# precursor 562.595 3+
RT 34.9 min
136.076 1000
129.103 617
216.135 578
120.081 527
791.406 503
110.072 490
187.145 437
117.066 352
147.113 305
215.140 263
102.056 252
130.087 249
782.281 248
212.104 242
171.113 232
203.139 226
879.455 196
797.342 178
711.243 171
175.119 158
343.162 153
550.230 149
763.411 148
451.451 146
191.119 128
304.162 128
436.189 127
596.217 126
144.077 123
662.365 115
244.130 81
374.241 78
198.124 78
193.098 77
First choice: LRATYGELADC[+57.0215]C[+57.0215]EK, probability 99%
PTMs: carbamidomethylation on C11 and carbamidomethylation on C12; Chemical formula: C69H112N20O25S2; Calculated monoisotopic mass: 1684.7549 Da; Intensity explained: 43%; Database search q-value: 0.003; Protein: Albumin (ALB, P35747); Residues: 104-117; Peptide ends: one end was not made by the enzyme; Order taken from the database: L1-G6, C12-E13
Peak assignments:
102.056	imm(E)
129.103	y1-H2O
130.087	y1-NH3
136.076	imm(Y)
147.113	y1
436.189	y3
596.217	y4
662.365	b6
711.243	y5
763.411	a7
782.281	y6
791.406	b7

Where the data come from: This one is from Equus caballus. The sample: material: synovial fluid; extract: ProteoMiner depleted. Protein digestion was performed with trypsin. Run on Q Exactive.